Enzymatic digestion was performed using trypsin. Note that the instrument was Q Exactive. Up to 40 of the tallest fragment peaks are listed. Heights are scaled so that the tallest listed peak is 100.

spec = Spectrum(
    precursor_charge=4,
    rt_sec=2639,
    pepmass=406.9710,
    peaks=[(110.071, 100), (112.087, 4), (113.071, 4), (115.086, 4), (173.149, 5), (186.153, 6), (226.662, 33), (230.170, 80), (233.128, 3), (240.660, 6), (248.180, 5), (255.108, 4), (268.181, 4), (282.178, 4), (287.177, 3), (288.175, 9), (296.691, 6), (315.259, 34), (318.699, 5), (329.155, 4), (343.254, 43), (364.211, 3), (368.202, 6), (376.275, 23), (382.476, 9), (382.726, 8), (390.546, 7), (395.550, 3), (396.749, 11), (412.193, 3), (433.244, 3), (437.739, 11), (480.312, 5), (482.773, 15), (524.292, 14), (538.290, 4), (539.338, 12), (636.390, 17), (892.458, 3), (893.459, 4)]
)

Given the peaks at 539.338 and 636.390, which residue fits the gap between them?
A difference of 97.052 is observed; it matches proline (P), residue mass 97.053.

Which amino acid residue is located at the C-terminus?
Residue: lysine (K).

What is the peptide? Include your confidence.
- (tmt)-IHT(ph)GDRPYK(tmt) (99%)

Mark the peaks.
110.071 immonium H, 112.087 immonium R-17, 230.170 intact tag, 240.660 b(2)^2+, 282.178 b(3)-98^2+, 315.259 a(1), 318.699 y(3)^2+, 329.155 GDR internal, 343.254 b(1), 368.202 b(5)-98^2+, 376.275 y(1), 382.476 parent-98^4+, 382.726 parent-98^4+ isotope, 396.749 y(4)^2+, 480.312 b(2), 482.773 y(6)^2+, 524.292 y(7)-98^2+, 539.338 y(2), 636.390 y(3)